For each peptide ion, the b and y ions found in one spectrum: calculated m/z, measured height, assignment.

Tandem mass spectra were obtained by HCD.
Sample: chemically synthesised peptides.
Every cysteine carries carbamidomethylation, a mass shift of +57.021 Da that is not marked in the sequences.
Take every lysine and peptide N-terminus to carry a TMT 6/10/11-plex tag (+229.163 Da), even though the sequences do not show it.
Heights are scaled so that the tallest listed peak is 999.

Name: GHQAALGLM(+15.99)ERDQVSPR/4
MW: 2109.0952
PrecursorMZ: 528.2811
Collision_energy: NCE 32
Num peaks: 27
175.119 90 y1
212.629 150 b2^2
272.172 80 y2
276.658 999 b3^2
287.192 160 b1
312.177 679 b4^2
347.695 240 b5^2
359.204 80 y3
404.237 20 b6^2
424.251 889 b2
429.233 80 y7^2
432.748 50 b7^2
458.272 40 y4
493.754 50 y8^2
552.309 80 b3
567.272 40 y9^2
586.331 210 y5
623.346 80 b4
623.814 20 y10^2
652.325 220 y11^2
694.383 70 b5
701.358 80 y6
705.380 10 b11^2
708.867 100 y12^2
744.385 80 y13^2
779.904 60 y14^2
968.499 40 b16^2

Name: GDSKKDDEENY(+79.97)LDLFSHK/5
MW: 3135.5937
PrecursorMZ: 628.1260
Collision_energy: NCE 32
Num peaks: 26
257.171 360 y2^2
300.687 260 y3^2
374.221 130 y4^2
376.276 559 y1
402.219 90 b2
423.758 20 b4^2
430.763 170 y5^2
440.269 140 b6^3
478.612 250 b7^3
513.335 280 y2
521.626 50 b8^3
564.640 110 b9^3
600.367 420 y3
602.654 230 b10^3
659.900 40 b6^2
683.664 270 b11^3
717.414 70 b7^2
721.359 110 b12^3
723.355 20 y9^2
747.435 100 y4
759.701 999 b13^3
797.396 80 b14^3
852.398 20 y11^2
975.546 30 y6
1024.993 30 b11^2
1139.048 50 b13^2

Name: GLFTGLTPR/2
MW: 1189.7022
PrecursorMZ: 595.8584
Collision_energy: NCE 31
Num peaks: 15
175.119 213 y1
272.172 281 y2
287.192 225 b1
373.219 45 y3
400.276 247 b2
543.325 157 y5
547.344 213 b3
644.373 236 y6
648.392 146 b4
705.413 449 b5
791.441 314 y7
818.497 674 b6
904.525 135 y8
919.545 999 b7
1016.598 45 b8

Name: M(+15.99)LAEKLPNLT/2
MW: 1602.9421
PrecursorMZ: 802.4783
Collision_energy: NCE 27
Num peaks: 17
377.206 130 b1
444.245 240 y4
490.290 100 b2
524.317 100 b5^2
557.329 30 y5
561.327 70 b3
580.859 579 b6^2
629.386 30 b7^2
686.407 390 b8^2
690.369 100 b4
742.949 999 b9^2
914.587 170 y6
1043.630 110 y7
1047.627 60 b5
1114.667 150 y8
1160.711 220 b6
1227.751 150 y9